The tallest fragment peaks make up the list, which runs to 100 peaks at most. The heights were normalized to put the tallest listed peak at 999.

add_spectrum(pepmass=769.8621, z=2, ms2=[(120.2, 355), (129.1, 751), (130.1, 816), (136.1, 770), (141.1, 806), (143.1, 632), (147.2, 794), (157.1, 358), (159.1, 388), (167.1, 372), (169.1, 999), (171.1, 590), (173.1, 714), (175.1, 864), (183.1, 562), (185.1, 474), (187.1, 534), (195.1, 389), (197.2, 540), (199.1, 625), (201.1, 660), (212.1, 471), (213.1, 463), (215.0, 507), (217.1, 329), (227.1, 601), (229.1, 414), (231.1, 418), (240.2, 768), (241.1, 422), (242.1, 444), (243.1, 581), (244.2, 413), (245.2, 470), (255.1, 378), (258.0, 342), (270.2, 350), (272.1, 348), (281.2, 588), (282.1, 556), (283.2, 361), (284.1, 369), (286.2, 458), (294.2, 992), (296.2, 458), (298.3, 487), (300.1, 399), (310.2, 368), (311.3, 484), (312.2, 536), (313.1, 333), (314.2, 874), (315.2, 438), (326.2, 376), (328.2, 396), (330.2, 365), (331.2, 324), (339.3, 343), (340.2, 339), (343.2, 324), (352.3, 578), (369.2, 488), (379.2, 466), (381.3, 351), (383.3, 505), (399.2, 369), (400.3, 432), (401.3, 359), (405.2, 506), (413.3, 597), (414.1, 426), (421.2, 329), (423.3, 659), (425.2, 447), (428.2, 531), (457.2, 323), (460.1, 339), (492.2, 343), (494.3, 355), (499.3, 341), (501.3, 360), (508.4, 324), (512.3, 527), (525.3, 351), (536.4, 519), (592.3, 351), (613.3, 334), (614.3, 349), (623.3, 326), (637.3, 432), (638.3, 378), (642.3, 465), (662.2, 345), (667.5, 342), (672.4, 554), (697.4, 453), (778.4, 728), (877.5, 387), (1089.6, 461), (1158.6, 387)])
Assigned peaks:
120.2,immonium F
129.1,y1-H2O
141.1,a2
147.2,y1
169.1,b2
255.1,a3
294.2,y2
352.3,b4-H3PO4
423.3,y3
662.2,b6
778.4,y6
877.5,y7
1089.6,y9
1158.6,y10-H3PO4
Candidate: APNS[Phospho]PDVLEIEFK 99%
Modifications: phosphorylation on S4; Theoretical neutral mass: 1537.7065 Da; Mass error: +2.0 ppm; Explained intensity: 18%; Backbone bonds with an ion: 7 of 12; From protein: Argininosuccinate synthase (Ass1, P16460); Residues: 216-228; Order not shown by the fragments: A1-P2, N3-S4, P5-D6, L8-I10

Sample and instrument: Material from Mus musculus was analysed. These spectra were measured on Orbitrap Fusion Lumos. Fragment tolerance: 0.5 m/z.